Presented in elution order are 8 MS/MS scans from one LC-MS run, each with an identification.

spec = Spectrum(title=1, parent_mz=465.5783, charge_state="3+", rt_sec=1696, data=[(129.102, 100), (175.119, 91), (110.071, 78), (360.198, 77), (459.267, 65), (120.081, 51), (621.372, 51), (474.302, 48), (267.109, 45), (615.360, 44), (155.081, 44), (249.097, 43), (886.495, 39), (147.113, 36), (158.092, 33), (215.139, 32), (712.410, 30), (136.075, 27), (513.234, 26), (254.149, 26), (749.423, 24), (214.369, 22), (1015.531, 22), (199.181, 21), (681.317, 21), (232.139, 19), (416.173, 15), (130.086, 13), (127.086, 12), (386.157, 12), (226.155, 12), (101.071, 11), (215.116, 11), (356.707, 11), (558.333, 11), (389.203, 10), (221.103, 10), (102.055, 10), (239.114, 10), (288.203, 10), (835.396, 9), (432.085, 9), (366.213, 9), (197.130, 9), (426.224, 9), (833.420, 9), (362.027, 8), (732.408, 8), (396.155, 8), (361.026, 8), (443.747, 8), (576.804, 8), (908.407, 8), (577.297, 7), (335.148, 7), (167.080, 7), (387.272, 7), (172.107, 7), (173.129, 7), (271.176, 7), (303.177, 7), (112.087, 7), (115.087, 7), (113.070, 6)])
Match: IEHEHQFSVIR
Certainty: 0.99
Fragment assignments:
* 101.071 = immonium Q
* 102.055 = immonium E
* 110.071 = immonium H
* 112.087 = immonium R-NH3
* 120.081 = immonium F
* 158.092 = y1-NH3
* 175.119 = y1
* 215.139 = a2
* 271.176 = y2-NH3
* 288.203 = y2
* 366.213 = y6-H2O++
* 387.272 = y3
* 443.747 = y7++
* 474.302 = y4
* 576.804 = y9++
* 621.372 = y5
* 732.408 = y6-NH3
* 749.423 = y6
* 886.495 = y7
* 1015.531 = y8
Probably mixed in: KDDGPPAPGVVGAGR, charge 3, m/z 464.91; its peaks: y2 232.139, y3 303.177, y4 360.198, y5 459.267, b5 513.234, y6 558.333, y7 615.360, b7 681.317, y8 712.410, b9 835.396

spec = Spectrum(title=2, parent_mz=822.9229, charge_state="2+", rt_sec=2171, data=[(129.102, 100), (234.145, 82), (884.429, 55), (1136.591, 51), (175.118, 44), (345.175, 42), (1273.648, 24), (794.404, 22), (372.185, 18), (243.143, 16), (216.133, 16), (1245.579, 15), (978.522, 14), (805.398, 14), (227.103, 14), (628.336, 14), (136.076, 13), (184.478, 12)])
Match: NKEHSAAIGNFLESK
Certainty: 0.90
Fragment assignments:
* 129.102 = y1-H2O
* 216.133 = y2-H2O
* 234.145 = y2
* 243.143 = b2
* 345.175 = y3-H2O
* 372.185 = b3
* 628.336 = y12-H2O++
* 794.404 = y7
* 978.522 = y9
* 1136.591 = y11
* 1273.648 = y12

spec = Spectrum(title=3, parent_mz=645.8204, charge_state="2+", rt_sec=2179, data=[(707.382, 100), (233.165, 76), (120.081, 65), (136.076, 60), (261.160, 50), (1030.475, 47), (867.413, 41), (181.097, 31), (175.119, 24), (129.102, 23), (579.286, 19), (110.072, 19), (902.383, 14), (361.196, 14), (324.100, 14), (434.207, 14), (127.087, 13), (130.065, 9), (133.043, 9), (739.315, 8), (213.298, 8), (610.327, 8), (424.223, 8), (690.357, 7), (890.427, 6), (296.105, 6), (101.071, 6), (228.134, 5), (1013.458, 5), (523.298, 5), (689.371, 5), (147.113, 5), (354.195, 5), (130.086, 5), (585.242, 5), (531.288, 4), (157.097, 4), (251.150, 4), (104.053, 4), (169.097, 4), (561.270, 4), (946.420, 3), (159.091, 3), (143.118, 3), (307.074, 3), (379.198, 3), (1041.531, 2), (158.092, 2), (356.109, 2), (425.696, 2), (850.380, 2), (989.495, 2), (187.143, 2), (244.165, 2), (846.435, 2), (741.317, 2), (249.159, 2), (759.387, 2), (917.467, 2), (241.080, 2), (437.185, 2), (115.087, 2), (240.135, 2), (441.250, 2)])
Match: FLYC(+57.02)PSGYRK
Certainty: 0.99
Fragment assignments:
* 120.081 = immonium F
* 129.102 = y1-H2O
* 130.086 = y1-NH3
* 133.043 = immonium C(cam)
* 136.076 = immonium Y
* 147.113 = y1
* 233.165 = a2
* 261.160 = b2
* 296.105 = int(YC(+57.02)-CO)
* 324.100 = int(YC(+57.02))
* 354.195 = y6++
* 424.223 = b3
* 425.696 = y7-NH3++
* 434.207 = y7++
* 437.185 = int(LYC(+57.02))
* 523.298 = y4
* 610.327 = y5
* 689.371 = y6-H2O
* 690.357 = y6-NH3
* 707.382 = y6
* 850.380 = y7-NH3
* 867.413 = y7
* 1013.458 = y8-NH3
* 1030.475 = y8

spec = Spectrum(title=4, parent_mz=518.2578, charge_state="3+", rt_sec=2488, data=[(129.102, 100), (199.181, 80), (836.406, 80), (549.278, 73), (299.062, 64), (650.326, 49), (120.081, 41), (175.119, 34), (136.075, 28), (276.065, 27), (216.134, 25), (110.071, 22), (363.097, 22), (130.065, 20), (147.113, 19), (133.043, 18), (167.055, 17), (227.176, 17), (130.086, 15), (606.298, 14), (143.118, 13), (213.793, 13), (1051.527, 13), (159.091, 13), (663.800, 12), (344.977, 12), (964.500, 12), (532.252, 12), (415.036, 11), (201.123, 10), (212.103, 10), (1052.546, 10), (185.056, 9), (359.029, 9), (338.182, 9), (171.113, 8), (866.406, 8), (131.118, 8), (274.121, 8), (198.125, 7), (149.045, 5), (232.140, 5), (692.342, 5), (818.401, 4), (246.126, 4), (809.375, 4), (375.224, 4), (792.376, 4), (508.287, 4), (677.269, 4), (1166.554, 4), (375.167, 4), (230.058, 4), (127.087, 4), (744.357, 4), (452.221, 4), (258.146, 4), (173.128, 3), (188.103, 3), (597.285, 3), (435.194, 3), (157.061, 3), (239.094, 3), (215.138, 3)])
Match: IIC(+57.02)DSKWTPNYR
Certainty: 0.99
Fragment assignments:
* 133.043 = immonium C(cam)
* 136.075 = immonium Y
* 159.091 = immonium W
* 175.119 = y1
* 198.125 = int(SK-H2O)
* 199.181 = a2
* 212.103 = int(PN)
* 216.134 = int(SK)
* 227.176 = b2
* 246.126 = int(IC(+57.02)-CO)
* 274.121 = int(IC(+57.02))
* 276.065 = int(C(+57.02)D)
* 338.182 = y2
* 363.097 = int(C(+57.02)DS)
* 375.167 = int(PNY)
* 435.194 = y3-NH3
* 452.221 = y3
* 532.252 = y4-NH3
* 549.278 = y4
* 650.326 = y5
* 663.800 = y10++
* 818.401 = y6-H2O
* 836.406 = y6
* 964.500 = y7
* 1051.527 = y8
* 1166.554 = y9

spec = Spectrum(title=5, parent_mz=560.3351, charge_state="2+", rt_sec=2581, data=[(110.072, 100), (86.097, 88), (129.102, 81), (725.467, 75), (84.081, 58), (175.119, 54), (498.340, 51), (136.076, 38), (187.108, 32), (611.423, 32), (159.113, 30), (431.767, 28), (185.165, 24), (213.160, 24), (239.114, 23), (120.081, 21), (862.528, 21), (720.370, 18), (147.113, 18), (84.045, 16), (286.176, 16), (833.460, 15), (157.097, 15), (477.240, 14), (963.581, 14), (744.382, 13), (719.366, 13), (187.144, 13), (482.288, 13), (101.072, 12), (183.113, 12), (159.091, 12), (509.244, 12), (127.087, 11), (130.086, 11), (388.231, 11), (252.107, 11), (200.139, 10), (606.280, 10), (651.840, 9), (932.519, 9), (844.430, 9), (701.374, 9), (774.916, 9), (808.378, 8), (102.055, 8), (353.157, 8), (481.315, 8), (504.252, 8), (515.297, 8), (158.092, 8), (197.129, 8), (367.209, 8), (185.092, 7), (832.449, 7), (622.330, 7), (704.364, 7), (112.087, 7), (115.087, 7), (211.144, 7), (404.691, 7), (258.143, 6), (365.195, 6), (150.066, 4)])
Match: GVTHNIPLLR
Certainty: 0.99
Fragment assignments:
* 86.097 = immonium L/I
* 110.072 = immonium H
* 112.087 = immonium R-NH3
* 129.102 = a2
* 157.097 = b2
* 158.092 = y1-NH3
* 175.119 = y1
* 211.144 = int(IP)
* 239.114 = int(TH)
* 252.107 = int(HN)
* 258.143 = b3
* 353.157 = int(THN)
* 365.195 = int(HNI)
* 431.767 = y7++
* 481.315 = y4-NH3
* 482.288 = y8++
* 498.340 = y4
* 509.244 = b5
* 611.423 = y5
* 622.330 = b6
* 701.374 = b7-H2O
* 725.467 = y6
* 862.528 = y7
* 963.581 = y8

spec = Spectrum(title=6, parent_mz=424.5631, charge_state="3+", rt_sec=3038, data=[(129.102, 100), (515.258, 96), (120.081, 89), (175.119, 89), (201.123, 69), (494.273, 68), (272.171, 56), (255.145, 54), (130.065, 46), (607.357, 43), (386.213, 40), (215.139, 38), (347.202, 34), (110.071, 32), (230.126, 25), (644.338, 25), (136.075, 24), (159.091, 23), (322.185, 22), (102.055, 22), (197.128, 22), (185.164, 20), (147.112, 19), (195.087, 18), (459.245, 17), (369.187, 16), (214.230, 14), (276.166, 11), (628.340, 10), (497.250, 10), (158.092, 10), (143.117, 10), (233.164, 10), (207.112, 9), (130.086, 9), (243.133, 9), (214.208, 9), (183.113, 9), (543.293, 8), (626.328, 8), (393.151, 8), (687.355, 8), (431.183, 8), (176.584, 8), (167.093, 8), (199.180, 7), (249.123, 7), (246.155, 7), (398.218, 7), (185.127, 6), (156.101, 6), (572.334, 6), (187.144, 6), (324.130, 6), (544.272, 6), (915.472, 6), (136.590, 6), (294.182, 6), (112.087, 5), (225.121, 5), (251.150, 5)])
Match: DIKWTIENPR
Certainty: 0.99
Fragment assignments:
* 102.055 = immonium E
* 112.087 = immonium R-NH3
* 136.590 = y2++
* 158.092 = y1-NH3
* 159.091 = immonium W
* 175.119 = y1
* 201.123 = a2
* 249.123 = y4-H2O++
* 255.145 = y2-NH3
* 272.171 = y2
* 369.187 = y3-NH3
* 386.213 = y3
* 497.250 = y4-H2O
* 515.258 = y4
* 543.293 = b4
* 626.328 = b5-H2O
* 628.340 = y5
* 644.338 = b5
* 915.472 = y7

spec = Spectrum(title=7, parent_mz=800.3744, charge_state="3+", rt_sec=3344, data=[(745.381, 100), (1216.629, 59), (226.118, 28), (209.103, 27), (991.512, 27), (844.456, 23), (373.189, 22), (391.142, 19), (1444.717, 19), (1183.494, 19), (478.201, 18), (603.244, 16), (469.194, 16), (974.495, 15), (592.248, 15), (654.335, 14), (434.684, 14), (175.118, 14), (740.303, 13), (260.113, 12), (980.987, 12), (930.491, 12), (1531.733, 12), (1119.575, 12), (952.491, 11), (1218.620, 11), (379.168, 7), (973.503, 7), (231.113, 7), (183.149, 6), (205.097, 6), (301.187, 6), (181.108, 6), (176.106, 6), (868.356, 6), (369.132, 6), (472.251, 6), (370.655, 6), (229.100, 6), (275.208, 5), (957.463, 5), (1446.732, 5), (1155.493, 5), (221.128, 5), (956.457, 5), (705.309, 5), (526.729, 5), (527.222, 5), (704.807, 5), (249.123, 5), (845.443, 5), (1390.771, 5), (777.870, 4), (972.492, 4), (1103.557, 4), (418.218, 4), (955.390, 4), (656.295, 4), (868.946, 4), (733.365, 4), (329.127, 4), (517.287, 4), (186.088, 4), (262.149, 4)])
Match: HAC(+57.02)PHHQSPMPQFVPMVWGR
Certainty: 0.99
Fragment assignments:
* 175.118 = y1
* 181.108 = a2
* 209.103 = b2
* 226.118 = int(PQ)
* 229.100 = int(PM)
* 329.127 = int(AC(+57.02)P)
* 369.132 = b3
* 370.655 = b6++
* 373.189 = y6++
* 418.218 = y3
* 434.684 = b7++
* 469.194 = b8-H2O++
* 472.251 = int(PQFV)
* 478.201 = b8++
* 517.287 = y4
* 526.729 = b9++
* 592.248 = b10++
* 603.244 = b5
* 704.807 = b12++
* 705.309 = b12++ M+1
* 740.303 = b6
* 745.381 = y6
* 844.456 = y7
* 868.356 = b7
* 955.390 = b8
* 974.495 = y8-NH3
* 991.512 = y8
* 1119.575 = y9
* 1155.493 = a10
* 1183.494 = b10
* 1216.629 = y10
* 1444.717 = y12
* 1531.733 = y13

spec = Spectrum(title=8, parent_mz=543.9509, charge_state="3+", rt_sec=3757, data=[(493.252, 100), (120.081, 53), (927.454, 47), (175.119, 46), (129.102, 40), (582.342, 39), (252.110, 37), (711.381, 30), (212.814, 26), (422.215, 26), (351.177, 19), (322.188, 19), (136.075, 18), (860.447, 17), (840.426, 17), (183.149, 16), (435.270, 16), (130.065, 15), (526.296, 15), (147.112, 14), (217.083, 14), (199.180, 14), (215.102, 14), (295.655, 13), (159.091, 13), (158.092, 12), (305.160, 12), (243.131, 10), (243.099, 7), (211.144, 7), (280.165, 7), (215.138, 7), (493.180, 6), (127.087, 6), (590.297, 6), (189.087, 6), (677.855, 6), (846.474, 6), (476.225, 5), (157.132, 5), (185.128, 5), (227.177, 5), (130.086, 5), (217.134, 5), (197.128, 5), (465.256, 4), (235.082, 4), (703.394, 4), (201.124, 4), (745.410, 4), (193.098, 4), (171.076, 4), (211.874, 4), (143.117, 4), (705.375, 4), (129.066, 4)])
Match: NHVAAPISEEFIFR
Certainty: 0.99
Fragment assignments:
* 120.081 = immonium F
* 158.092 = y1-NH3
* 175.119 = y1
* 183.149 = int(PI-CO)
* 189.087 = int(SE-CO)
* 201.124 = int(IS)
* 211.144 = int(PI)
* 217.083 = int(SE)
* 235.082 = b2-NH3
* 252.110 = b2
* 295.655 = b6++
* 305.160 = y2-NH3
* 322.188 = y2
* 351.177 = b3
* 422.215 = b4
* 435.270 = y3
* 465.256 = a5
* 476.225 = b5-NH3
* 493.252 = b5
* 582.342 = y4
* 590.297 = b6
* 703.394 = b7
* 711.381 = y5
* 840.426 = y6
* 927.454 = y7

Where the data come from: Source species: Dreissena polymorpha. Peptides were generated by digestion with trypsin. Recorded on Q Exactive HF.